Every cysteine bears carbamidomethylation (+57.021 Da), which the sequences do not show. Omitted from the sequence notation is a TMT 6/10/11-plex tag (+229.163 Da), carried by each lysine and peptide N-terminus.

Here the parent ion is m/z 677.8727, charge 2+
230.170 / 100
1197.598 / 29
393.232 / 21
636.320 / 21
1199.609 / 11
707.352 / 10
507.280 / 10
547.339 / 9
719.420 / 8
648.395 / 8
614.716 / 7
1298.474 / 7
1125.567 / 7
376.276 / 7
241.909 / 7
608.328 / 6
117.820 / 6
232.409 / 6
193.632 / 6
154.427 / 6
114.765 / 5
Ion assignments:
376.276  y1+
547.339  y3+
648.395  y4+
719.420  y5+
393.232  b1+
507.280  b2+
636.320  b3+
707.352  b4+
608.328  a3+
230.170  tag ion
Plausible peptides: {"YNEATGNK": "99%"}
Precursor mass error: +1.0 ppm
Intensity explained: 67%
Cleavages seen: 6 of 7
Protein match: Tubulin beta-2B chain (TUBB2B, Q9BVA1)
Position in protein: 51-58
Taxon: Homo sapiens
Neutral mass: 1353.731 Da
Cleavage: one end was not made by the enzyme
Residues the ladder does not order: G6-N7

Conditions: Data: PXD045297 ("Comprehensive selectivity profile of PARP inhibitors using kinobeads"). Source organism: Homo sapiens. Sample conditions: material: lysate mix of HEK293, K-562, HepG2 cells and placenta; method: kinobeads pull-down, TMT labelled. The protease here was trypsin.